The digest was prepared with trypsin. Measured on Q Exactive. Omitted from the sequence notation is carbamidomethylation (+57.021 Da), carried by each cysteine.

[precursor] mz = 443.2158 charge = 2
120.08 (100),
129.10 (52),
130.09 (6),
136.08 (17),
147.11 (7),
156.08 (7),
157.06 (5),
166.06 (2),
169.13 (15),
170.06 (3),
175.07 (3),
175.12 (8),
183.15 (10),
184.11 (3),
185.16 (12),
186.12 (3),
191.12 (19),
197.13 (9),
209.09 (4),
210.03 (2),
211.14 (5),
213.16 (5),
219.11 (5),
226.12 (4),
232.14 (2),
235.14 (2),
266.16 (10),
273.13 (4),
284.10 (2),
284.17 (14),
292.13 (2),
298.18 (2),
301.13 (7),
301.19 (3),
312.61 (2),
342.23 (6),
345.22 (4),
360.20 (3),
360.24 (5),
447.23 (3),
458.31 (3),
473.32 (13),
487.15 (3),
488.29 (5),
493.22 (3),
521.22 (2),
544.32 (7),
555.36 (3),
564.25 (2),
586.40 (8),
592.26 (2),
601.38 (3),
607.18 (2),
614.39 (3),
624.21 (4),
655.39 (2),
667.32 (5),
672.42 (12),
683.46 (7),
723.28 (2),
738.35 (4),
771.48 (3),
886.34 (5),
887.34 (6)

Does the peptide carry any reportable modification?
No, nothing to report.

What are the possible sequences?
FAGYYHK
Certainty: 98%

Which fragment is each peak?
imm. F 120.08
y1-H2O 129.10
y1-NH3 130.09
imm. Y 136.08
y1 147.11
a2 191.12
b2 219.11
y2-H2O 266.16
y2 284.17
int AGY 292.13
y3 447.23
int GYYH 521.22
y5 667.32
y6 738.35

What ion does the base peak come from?
m/z 120.08 represents imm. F, namely the immonium ion of phenylalanine.

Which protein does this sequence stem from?
Glycosyl transferase, WecB/TagA/CpsF family (TDE_1876, Q73LI6), residues 136 to 142.

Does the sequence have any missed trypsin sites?
There are none.

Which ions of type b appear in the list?
b2.